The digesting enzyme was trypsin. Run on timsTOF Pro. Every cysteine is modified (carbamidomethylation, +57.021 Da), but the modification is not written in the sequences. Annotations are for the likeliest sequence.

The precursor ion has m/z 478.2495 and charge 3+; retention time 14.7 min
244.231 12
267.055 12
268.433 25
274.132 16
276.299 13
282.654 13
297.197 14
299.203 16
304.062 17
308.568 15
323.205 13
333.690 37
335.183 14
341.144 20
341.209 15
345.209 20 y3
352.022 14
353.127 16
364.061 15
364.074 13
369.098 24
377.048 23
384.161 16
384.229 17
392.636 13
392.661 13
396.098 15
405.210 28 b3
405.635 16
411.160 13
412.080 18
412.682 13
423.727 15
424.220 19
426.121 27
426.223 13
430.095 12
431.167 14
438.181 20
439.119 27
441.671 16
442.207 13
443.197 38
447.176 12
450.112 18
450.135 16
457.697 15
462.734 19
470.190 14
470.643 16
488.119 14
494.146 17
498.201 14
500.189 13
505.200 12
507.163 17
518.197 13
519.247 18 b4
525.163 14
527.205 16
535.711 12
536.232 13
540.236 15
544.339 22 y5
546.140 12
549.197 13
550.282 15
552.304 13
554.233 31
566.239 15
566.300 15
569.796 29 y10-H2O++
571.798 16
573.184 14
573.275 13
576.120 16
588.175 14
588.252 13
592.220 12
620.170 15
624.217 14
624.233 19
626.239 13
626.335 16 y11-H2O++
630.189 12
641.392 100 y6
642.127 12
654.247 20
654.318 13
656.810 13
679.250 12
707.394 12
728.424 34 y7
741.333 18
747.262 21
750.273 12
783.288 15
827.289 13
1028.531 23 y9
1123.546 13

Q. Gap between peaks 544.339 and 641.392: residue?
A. Here the gap is 97.053, a match for proline (P) with its residue mass of 97.053.

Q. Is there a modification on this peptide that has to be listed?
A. No reportable modification.

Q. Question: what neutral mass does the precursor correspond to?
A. The expression (m/z − 1.00728) × 3 evaluates to 1431.727 Da.

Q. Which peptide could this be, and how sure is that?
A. YLQNWSPAKPTK (95%)

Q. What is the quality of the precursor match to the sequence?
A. Computed m/z 478.2576, giving -17.0 ppm error.

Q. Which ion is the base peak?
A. Peak m/z 641.392 -> y6: the last 6 residues (PAKPTK), charge 1+.

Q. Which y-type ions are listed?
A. y3, y5, y6, y7 and y9.

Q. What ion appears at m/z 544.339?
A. The signal at m/z 544.339 corresponds to y5, namely the last 5 residues (AKPTK), charge 1+.